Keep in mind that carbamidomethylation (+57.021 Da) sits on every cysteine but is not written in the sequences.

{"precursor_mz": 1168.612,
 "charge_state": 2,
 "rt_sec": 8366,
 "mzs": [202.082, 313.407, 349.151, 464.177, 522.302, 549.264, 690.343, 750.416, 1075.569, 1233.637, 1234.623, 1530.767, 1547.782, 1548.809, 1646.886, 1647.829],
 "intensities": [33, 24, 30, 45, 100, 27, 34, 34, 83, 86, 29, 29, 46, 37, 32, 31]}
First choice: NSFDLIVNTVSAPLDLDAYLR 90%
Elemental formula: C105H166N26O34 | Matched intensity: 79% | Bonds covered: 9 of 20 | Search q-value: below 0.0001 | Measured neutral mass: 2335.209 Da
Fragment annotation: [(522.302, "y4"), (1233.637, "y11"), (1075.569, "y9"), (1547.782, "y14"), (464.177, "b4"), (750.416, "y6"), (690.343, "b6"), (202.082, "b2"), (1646.886, "y15"), (349.151, "b3"), (1530.767, "y14-NH3")]

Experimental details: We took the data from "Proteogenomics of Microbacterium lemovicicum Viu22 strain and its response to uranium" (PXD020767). In terms of species, the sample is from Microbacterium sp. LEw-1055. Recorded for this sample: strain: Viu22. Protease used: trypsin. Acquired on Q Exactive HF.